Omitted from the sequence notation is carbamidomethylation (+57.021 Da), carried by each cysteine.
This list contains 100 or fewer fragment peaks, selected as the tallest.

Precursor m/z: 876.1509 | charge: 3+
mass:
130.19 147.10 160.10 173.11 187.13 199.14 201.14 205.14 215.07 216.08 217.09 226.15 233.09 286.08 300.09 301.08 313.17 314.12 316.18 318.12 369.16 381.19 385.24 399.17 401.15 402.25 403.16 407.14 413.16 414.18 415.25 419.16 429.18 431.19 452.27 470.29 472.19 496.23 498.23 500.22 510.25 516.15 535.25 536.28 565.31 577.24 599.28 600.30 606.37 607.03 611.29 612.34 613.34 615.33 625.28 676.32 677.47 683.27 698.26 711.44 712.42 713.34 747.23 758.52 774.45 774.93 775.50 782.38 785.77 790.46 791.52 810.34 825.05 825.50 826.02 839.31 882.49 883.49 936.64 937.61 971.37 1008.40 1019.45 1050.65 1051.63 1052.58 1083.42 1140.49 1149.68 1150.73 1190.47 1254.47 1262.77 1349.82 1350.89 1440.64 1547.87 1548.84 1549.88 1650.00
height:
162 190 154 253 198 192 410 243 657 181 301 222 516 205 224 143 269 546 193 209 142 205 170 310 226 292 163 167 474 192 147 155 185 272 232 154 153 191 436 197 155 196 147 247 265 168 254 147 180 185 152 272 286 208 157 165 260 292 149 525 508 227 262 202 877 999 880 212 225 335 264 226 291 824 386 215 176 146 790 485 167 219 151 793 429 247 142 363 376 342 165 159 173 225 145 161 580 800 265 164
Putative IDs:
1. MTVSESETLTPTSLVNPKPLVAAIK (confident)
Mods: none; Formula: C116H200N28O38S; Monoisotopic mass: 2625.4299 Da; Matched intensity: 34%; Backbone bonds with an ion: 12 of 24; Source protein: DNA-directed RNA polymerase subunit beta (rpoB, Q110H1); Position in protein: 343-367; Residues the ladder does not order: M1-T2, V3-S4, E5-L9, P11-T12, P17-K18, P19-V21, A22-I24
Interpreted peaks: {"147.10": "y1", "402.25": "y4", "711.44": "y7", "936.64": "y9", "1050.65": "y10", "1149.68": "y11", "1262.77": "y12", "1349.82": "y13", "1547.87": "y15", "774.93": "y15²⁺", "825.05": "y16²⁺", "233.09": "b2", "419.16": "b4", "683.27": "b13²⁺", "313.17": "y3-H2O", "385.24": "y4-NH3", "215.07": "b2-H2O", "314.12": "b3-H2O", "401.15": "b4-H2O", "205.14": "a2", "937.61": "y9+i", "1051.63": "y10+i", "1150.73": "y11+i", "1350.89": "y13+i"}

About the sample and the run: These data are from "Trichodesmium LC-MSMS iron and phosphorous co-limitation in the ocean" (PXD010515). Derived from Trichodesmium erythraeum IMS101. Sample details: strain: IMS101. The digesting enzyme was trypsin. Spectra were acquired on Orbitrap Fusion. Fragment masses are of low resolution, good to about 0.5 m/z.